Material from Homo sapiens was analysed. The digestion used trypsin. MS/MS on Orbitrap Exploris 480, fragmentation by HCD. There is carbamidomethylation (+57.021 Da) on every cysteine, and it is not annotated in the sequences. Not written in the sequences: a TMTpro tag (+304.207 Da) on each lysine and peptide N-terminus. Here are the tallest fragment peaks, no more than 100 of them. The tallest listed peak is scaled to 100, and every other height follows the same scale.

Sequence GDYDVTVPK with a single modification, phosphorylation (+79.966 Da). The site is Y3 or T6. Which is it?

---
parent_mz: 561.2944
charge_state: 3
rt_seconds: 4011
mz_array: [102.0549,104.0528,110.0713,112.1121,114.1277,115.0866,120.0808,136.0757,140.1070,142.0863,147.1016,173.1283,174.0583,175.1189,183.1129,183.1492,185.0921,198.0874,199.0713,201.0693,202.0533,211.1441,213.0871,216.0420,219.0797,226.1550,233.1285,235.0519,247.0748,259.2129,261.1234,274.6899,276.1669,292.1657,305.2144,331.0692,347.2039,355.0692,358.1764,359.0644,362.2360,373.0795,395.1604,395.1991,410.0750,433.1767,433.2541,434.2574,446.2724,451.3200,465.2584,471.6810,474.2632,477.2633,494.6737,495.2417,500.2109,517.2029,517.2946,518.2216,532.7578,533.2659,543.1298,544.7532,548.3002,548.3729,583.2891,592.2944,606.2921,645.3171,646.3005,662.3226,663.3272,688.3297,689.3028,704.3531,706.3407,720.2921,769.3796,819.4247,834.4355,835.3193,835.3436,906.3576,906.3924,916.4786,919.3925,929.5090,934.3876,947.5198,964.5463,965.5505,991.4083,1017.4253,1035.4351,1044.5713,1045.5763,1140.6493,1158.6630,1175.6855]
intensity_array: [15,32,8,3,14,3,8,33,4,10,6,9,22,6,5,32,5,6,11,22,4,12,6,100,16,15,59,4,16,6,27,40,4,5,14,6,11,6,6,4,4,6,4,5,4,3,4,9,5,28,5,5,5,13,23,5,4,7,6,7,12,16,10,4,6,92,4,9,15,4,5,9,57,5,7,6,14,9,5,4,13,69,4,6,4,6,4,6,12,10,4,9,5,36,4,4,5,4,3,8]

Evidence: b3 at 720.2921, b4 at 835.3193 and b5 at 934.3876. Fits Y3. Does not fit T6. Modified at Y3: GDY[Phospho]DVTVPK.

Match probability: 0.99
Peak labels: 136.0757 imm. Y, 216.0420 imm. Y(ph), 274.6899 y2^2, 305.2144 intact tag, 362.2360 b1, 451.3200 y1, 477.2633 b2, 548.3729 y2, 720.2921 b3, 835.3193 b4, 906.3924 a5, 934.3876 b5, 1017.4253 b6-18, 1035.4351 b6